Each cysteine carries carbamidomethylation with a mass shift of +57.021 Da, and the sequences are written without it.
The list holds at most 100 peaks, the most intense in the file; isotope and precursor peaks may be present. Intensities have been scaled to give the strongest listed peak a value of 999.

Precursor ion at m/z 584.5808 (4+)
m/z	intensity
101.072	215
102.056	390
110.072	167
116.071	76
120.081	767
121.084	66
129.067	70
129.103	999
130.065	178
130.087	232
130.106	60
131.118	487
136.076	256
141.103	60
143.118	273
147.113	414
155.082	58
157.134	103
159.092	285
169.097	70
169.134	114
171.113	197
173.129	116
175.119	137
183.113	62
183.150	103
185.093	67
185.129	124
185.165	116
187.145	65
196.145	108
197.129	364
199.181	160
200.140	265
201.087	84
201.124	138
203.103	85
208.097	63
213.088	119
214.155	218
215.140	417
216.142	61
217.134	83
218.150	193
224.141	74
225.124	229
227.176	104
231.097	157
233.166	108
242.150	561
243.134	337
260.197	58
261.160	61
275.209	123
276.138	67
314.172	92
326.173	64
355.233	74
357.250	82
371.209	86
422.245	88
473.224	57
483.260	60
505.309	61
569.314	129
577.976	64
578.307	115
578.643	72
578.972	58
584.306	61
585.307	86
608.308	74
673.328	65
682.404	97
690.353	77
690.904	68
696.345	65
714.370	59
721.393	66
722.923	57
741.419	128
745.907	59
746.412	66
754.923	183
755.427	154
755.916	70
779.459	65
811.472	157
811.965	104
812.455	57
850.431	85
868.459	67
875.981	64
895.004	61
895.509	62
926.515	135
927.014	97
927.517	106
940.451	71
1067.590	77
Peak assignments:
147.113: y1 +K
275.209: y2 +K
422.245: y3 +M[Oxidation]
569.314: y4 +F
682.404: y5 +L
1067.590: y8 +E[Methyl]EL
754.923: y12 2+
811.472: y13 2+ +I
875.981: y14 2+ +E
926.515: y15 2+ +T
741.419: y18 3+ +QLE
242.150: b2 +LQ
355.233: b3 +L
714.370: b6 +ETE
129.103: y1-H2O
130.087: y1-NH3
722.923: y12-CH4SO 2+
745.907: y12-H2O 2+
746.412: y12-NH3 2+
224.141: b2-H2O
225.124: b2-NH3
696.345: b6-H2O
214.155: a2
314.172: internal IEA
473.224: internal LETE
101.072: imm Q
102.056: imm E
120.081: imm F
121.084: imm F isotope
130.106: y1-H2O isotope
755.427: y12 2+ isotope
927.014: y15 2+ isotope
927.517: y15 2+ 2nd isotope
Shortlist:
1. LQLETEIEALKE[Methyl]ELLFM[Oxidation]KK [tentative]
2. LQLETEIEALKEE[Methyl]LLFM[Oxidation]KK [doubtful]
Positional isomers that this scan does not fully resolve.
Observed mass: 2334.294 Da

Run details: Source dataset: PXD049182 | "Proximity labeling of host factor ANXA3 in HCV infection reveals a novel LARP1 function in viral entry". Experimental condition: organism: Homo sapiens; hepatitis C virus; strain: Huh7.5; material: cell lysate streptavidin pull-down; extract: biotinylated proteins, streptavidin enrichment, in-gel trypsin digest. Proteolytic enzyme: trypsin. Acquired on Q Exactive with HCD.